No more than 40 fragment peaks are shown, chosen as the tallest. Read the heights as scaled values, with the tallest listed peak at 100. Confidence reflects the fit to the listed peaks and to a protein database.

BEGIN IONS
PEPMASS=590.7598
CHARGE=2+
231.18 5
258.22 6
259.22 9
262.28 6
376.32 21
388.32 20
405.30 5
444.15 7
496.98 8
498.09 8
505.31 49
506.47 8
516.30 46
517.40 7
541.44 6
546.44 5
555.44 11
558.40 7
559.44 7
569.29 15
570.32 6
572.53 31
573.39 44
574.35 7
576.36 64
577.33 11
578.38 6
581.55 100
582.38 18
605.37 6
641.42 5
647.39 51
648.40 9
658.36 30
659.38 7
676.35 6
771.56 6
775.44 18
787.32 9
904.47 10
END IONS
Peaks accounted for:
259.22	b2-H2O
262.28	y2
376.32	y3
388.32	b3-H2O or y7²⁺
505.31	y4
506.47	y4 iso1
516.30	b4-H2O
558.40	y5-H2O
576.36	y5
577.33	y5 iso1
581.55	prec-H2O²⁺
605.37	b5
647.39	y6
648.40	y6 iso1
658.36	b6-H2O
676.35	b6
775.44	y7
787.32	b7-H2O
904.47	y8
Candidate: EFEQAAENDK
Probability: 99%
Chemical formula: C49H73N13O21
Calculated monoisotopic mass: 1179.5044 Da
Precursor mass error: +0.6 ppm
Share of listed intensity explained: 68%
Backbone bonds with an ion: 7 of 9
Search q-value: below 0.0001

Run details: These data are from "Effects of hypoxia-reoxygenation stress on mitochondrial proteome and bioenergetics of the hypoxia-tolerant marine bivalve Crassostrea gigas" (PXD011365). Organism of origin: Magallana gigas. Sample details: material: gill mitochondria; extract: phosphoprotein-enriched mitochondrial proteins. The peptides come from proteins digested with trypsin. Fragment masses are of low resolution, good to about 0.5 m/z.